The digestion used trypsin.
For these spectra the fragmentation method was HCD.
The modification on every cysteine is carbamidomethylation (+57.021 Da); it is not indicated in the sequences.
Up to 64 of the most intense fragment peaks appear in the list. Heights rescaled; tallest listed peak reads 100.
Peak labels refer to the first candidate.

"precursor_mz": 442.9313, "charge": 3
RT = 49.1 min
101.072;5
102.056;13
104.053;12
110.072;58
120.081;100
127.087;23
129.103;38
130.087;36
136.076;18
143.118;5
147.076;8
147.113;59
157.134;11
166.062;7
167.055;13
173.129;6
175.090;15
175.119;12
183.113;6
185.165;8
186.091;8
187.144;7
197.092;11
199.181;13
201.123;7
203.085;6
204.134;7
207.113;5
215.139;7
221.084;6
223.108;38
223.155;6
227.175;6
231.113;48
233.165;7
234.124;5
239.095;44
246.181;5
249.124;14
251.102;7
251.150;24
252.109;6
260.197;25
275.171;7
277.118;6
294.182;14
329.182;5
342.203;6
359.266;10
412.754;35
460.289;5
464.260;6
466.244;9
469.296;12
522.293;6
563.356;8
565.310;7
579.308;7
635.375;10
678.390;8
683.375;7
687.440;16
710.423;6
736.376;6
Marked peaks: a1 (102.056), Imm-H (110.072), Imm-F (120.081), y1-H2O (129.103), y1-NH3 (130.087), y1 (147.113), TL-CO internal (187.144), IL-CO internal (199.181), TL internal (215.139), LH-CO internal (223.155), IL internal (227.175), a2 (249.124), LH internal (251.150), HN internal (252.109), y2 (260.197), b2 (277.118), NTL internal (329.182), y3 (359.266), y7++ (412.754), y8-H2O++ (460.289), LHNT internal (466.244), y8++ (469.296), y6 (687.440), b6-H2O (736.376)
Likeliest peptide: EFILHNTLVLK (0.99)
Share of listed intensity explained: 54%; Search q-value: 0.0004; Stretches of unproven order: E1-F2, N6-L8